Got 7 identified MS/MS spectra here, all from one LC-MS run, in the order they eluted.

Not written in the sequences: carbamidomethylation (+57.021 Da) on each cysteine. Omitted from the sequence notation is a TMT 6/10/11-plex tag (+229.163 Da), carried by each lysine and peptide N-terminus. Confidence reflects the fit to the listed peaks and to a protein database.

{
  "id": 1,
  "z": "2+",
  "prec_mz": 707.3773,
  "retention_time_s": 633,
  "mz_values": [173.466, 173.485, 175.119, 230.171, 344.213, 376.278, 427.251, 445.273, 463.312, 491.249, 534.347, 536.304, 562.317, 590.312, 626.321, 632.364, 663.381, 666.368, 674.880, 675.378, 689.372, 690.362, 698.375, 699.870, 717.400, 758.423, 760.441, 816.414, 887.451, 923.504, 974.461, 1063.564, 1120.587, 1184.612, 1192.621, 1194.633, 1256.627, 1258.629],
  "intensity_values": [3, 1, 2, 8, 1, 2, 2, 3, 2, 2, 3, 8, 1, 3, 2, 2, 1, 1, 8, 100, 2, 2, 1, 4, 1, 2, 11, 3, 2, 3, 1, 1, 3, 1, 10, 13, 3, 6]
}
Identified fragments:
y1 +K: 376.278
y2 +S: 463.312
y3 +A: 534.347
y4 +E: 663.381
y5 +P: 760.441
y6 +Y: 923.504
b2 +GG: 344.213
b3 +M(ox): 491.249
y8-64: 1063.564
b3-64: 427.251
b4-64: 590.312
b6-64: 816.414
b7-64: 887.451
parent-64^2: 675.378
parent-18^2: 698.375
intact tag: 230.171
Call: GGM(ox)YPEASK
Probability: 90%
Close rivals: -
Matched intensity: 65% | Bonds covered: 7 of 8 | Protein match: Uncharacterized protein (CHLRE_07g342200v5, A8ITN7) | Taxon: Chlamydomonas reinhardtii | Order not shown by the fragments: G1-G2

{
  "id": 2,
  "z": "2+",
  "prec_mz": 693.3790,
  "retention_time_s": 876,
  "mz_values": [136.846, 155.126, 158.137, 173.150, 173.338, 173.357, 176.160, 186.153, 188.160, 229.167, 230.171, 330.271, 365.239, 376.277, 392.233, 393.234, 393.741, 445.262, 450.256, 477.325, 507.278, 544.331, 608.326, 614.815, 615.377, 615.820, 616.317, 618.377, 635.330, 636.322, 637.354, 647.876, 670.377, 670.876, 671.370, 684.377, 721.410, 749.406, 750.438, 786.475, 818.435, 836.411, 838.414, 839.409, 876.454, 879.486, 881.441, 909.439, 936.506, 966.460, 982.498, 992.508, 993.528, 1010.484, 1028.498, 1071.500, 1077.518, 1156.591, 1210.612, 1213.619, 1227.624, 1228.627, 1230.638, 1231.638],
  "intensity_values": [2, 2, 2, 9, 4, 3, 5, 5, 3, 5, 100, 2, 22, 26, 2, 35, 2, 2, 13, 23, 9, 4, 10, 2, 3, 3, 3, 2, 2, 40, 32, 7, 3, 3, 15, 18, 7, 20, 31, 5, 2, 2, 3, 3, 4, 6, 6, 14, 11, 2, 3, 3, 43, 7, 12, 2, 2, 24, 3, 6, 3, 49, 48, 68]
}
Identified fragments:
y1 +K: 376.277
y2 +T: 477.325
y3 +C: 637.354
y4 +L: 750.438
y5 +E: 879.486
y6 +G: 936.506
y7 +G: 993.528
b1 +Y: 393.234
b2 +G: 450.256
b3 +G: 507.278
b4 +E: 636.322
b5 +L: 749.406
b6 +C: 909.439
b7 +T: 1010.484
a1: 365.239
a4: 608.326
a5: 721.410
a6: 881.441
parent-18^2: 684.377
intact tag: 230.171
Call: YGGELCTK
Probability: 99%
Close rivals: -
Matched intensity: 58% | Bonds covered: 7 of 7 | Order not shown by the fragments: none

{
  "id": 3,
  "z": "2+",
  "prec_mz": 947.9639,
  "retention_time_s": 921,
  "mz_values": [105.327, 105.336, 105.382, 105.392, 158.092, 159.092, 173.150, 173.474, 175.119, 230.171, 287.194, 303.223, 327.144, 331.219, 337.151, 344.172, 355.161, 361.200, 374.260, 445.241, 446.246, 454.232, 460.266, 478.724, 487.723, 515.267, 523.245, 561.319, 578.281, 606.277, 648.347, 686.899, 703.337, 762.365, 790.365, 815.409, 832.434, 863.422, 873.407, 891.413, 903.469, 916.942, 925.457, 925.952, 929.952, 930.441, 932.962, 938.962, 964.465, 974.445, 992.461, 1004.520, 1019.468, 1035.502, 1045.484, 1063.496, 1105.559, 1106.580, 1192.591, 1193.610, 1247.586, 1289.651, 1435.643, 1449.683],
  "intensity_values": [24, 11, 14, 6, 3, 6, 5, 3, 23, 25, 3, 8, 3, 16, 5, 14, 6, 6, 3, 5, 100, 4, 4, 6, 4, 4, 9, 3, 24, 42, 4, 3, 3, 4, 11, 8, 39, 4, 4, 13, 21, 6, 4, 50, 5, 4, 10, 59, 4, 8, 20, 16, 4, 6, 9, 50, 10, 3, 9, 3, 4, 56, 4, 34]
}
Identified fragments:
y1 +R: 175.119
y2 +W: 361.200
y3 +V: 460.266
y4 +T: 561.319
y5 +S: 648.347
y7 +PS: 832.434
y8 +A: 903.469
y9 +T: 1004.520
y10 +T: 1105.559
y11 +S: 1192.591
y12 +P: 1289.651
y13 +C: 1449.683
b1 +T: 331.219
b2 +D: 446.246
b3 +C: 606.277
b4 +P: 703.337
b5 +S: 790.365
b6 +T: 891.413
b7 +T: 992.461
b8 +A: 1063.496
b10 +PS: 1247.586
b12 +ST: 1435.643
y1-17: 158.092
y2-17: 344.172
y7-17: 815.409
b6-18: 873.407
b7-18: 974.445
b8-18: 1045.484
a1: 303.223
a3: 578.281
a5: 762.365
a7: 964.465
a8: 1035.502
parent-18^2: 938.962
imm(W): 159.092
intact tag: 230.171
Call: TDCPSTTAPSSTVWR
Probability: 99%
Close rivals: -
Matched intensity: 76% | Bonds covered: 13 of 14 | Protein match: Uncharacterized protein (CHLRE_01g010400v5, A8HP72) | Taxon: Chlamydomonas reinhardtii | Order not shown by the fragments: P9-S10

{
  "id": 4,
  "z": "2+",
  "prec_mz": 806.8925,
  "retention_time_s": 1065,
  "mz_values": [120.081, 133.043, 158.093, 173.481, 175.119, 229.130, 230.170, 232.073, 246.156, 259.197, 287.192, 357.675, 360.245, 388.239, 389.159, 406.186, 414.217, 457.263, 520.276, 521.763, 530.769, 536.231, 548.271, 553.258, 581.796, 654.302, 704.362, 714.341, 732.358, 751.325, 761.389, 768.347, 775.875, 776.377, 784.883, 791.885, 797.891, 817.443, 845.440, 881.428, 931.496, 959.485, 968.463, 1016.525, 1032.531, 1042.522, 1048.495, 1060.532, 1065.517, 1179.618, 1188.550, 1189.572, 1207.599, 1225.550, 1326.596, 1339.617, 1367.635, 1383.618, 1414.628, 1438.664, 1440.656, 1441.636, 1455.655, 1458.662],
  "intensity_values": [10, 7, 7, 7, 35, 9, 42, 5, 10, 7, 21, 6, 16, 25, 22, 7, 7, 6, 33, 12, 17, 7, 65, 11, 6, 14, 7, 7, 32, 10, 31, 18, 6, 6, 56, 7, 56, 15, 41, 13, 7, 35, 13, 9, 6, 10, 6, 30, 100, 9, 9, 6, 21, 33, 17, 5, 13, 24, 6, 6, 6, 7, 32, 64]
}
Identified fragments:
y1 +R: 175.119
y2 +A: 246.156
y3 +C: 406.186
y4 +F: 553.258
y5 +T: 654.302
y6 +N: 768.347
y7 +L: 881.428
y8 +S: 968.463
y9 +P: 1065.517
y10 +C: 1225.550
y11 +T: 1326.596
b1 +G: 287.192
b2 +T: 388.239
b3 +C: 548.271
b5 +PS: 732.358
b6 +L: 845.440
b7 +N: 959.485
b8 +T: 1060.532
b9 +F: 1207.599
b10 +C: 1367.635
b11 +A: 1438.664
y1-17: 158.093
y2-17: 229.130
y3-17: 389.159
y4-17: 536.231
y6-17: 751.325
y9-17: 1048.495
b5-18: 714.341
b8-18: 1042.522
a1: 259.197
a2: 360.245
a3: 520.276
a5: 704.362
a6: 817.443
a8: 1032.531
parent-18^2: 797.891
int(CA): 232.073
imm(F): 120.081
imm(C(cam)): 133.043
intact tag: 230.170
Call: GTCPSLNTFCAR
Probability: 99%
Close rivals: -
Matched intensity: 71% | Bonds covered: 11 of 11 | Protein match: Pherophorin domain-containing protein (CHLRE_17g710300v5, A0A2K3CPL3) | Taxon: Chlamydomonas reinhardtii | Order not shown by the fragments: none

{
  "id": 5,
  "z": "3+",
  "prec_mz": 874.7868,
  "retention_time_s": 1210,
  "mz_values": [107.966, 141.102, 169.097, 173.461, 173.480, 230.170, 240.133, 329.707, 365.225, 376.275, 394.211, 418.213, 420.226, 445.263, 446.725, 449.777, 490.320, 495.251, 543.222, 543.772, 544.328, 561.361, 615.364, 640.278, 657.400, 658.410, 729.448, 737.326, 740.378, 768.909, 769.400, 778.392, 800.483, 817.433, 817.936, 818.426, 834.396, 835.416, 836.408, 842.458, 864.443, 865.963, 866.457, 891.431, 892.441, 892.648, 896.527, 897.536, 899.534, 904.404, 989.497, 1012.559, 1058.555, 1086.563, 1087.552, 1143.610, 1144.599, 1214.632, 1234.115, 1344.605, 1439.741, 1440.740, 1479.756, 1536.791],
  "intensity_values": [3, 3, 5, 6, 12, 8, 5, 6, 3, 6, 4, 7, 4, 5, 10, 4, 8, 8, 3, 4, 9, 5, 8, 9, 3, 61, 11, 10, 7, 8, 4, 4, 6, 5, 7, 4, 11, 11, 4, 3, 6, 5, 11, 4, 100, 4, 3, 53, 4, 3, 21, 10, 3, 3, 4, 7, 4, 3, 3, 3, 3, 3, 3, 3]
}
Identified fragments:
y1 +K: 376.275
y2 +N: 490.320
y3 +A: 561.361
y4 +P: 658.410
y4^2: 329.707
y5 +A: 729.448
y5^2: 365.225
y6 +A: 800.483
y7 +P: 897.536
y8 +D: 1012.559
y9 +M: 1143.610
y10 +A: 1214.632
y12 +PQ: 1439.741
y13 +P: 1536.791
y13^2: 768.909
y14^2 +P: 817.433
b3 +GSA: 445.263
b4 +V: 544.328
b5 +A: 615.364
b9: 989.497
b10 +P: 1086.563
b14: 1479.756
a10: 1058.555
int(PA-28): 141.102
int(PA): 169.097
int(PAA): 240.133
int(PPQA): 394.211
int(PPPQ): 420.226
int(PQAMD): 543.222
int(PPQAMD): 640.278
intact tag: 230.170
y14^2 iso1: 817.936
y12 iso1: 1440.740
Call: GSAVAM(ox)GGP(ox)PPPQAMDPAAPANK
Probability: 99%
Close rivals: -
Matched intensity: 53% | Bonds covered: 16 of 22 | Order not shown by the fragments: G1-A3, M6-P9, P12-Q13

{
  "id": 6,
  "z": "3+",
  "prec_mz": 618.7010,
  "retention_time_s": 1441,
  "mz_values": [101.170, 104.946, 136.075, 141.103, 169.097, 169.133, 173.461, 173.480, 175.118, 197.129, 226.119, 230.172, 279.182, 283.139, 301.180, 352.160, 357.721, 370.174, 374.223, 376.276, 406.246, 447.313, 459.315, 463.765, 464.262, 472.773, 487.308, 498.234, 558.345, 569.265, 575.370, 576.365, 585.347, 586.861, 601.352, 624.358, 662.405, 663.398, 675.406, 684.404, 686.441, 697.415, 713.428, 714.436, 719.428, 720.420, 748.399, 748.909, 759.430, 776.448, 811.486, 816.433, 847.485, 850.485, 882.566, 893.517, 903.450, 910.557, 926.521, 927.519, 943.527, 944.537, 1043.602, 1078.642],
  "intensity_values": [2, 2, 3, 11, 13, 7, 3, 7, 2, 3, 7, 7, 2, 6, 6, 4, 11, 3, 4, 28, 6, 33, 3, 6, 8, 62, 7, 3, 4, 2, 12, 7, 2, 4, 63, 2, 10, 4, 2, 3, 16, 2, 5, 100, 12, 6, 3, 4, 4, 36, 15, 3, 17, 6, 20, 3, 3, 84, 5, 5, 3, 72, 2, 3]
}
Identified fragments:
y1 +K: 376.276
y2 +A: 447.313
y3 +Q: 575.370
y4 +S: 662.405
y5 +G: 719.428
y6 +G: 776.448
y7 +A: 847.485
y8 +P: 944.537
y8^2: 472.773
y9 +V: 1043.602
y12^2 +NLP: 684.404
b2 +SG: 374.223
b3 +I: 487.308
b4 +N: 601.352
b5 +L: 714.436
b6 +P: 811.486
b7 +V: 910.557
b9 +PA: 1078.642
y3-17: 558.345
y8-18: 926.521
y8-17: 927.519
y8-18^2: 463.765
y8-17^2: 464.262
b5-17: 697.415
a3: 459.315
a5: 686.441
a7: 882.566
int(PA-28): 141.103
int(PA): 169.097
int(PV-28): 169.133
int(PV): 197.129
int(PAG): 226.119
int(PAGG): 283.139
int(PAGGS): 370.174
int(PAGGSQ): 498.234
intact tag: 230.172
Call: SGINLPVPAGGSQAK
Probability: 99%
Close rivals: -
Matched intensity: 86% | Bonds covered: 13 of 14 | Protein match: Uncharacterized protein (CHLRE_02g102050v5, A0A2K3E2D1) | Taxon: Chlamydomonas reinhardtii | Order not shown by the fragments: S1-G2

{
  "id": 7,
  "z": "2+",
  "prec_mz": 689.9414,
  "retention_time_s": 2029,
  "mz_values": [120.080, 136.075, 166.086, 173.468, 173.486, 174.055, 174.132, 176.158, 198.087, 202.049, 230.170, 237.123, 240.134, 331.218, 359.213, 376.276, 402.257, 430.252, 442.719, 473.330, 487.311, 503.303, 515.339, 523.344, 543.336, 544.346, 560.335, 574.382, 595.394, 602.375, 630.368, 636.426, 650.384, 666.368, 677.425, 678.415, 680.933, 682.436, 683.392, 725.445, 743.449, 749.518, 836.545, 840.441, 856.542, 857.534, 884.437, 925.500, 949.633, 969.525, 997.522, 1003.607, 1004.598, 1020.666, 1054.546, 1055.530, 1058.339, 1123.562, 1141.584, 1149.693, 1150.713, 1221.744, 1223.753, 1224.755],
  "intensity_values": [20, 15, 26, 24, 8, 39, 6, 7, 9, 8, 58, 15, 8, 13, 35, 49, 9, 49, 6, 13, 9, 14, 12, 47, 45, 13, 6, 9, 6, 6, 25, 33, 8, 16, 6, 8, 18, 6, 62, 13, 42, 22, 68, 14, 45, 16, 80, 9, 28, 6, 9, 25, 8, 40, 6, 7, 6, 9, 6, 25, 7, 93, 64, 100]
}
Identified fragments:
y1 +K: 376.276
y2 +F: 523.344
y3 +L: 636.426
y4 +L: 749.518
y5 +S: 836.545
y6 +I: 949.633
y7 +A: 1020.666
b1 +E: 359.213
b2 +A: 430.252
b3 +I: 543.336
b4 +S: 630.368
b5 +L: 743.449
b6 +L: 856.542
b7 +F: 1003.607
b5-18: 725.445
a1: 331.218
a2: 402.257
a3: 515.339
a4: 602.375
parent-18^2: 680.933
imm(F): 120.080
intact tag: 230.170
Call: EAISLLFK
Probability: 99%
Close rivals: -
Matched intensity: 46% | Bonds covered: 7 of 7 | Order not shown by the fragments: none

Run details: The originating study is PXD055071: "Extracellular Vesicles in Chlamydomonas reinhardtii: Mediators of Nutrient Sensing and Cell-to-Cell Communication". Taxonomy: Chlamydomonas reinhardtii. Experimental condition: material: extracellular vesicles from culture medium. Proteins were subjected to digestion with trypsin. Fragmentation by HCD; spectra measured on Orbitrap Fusion.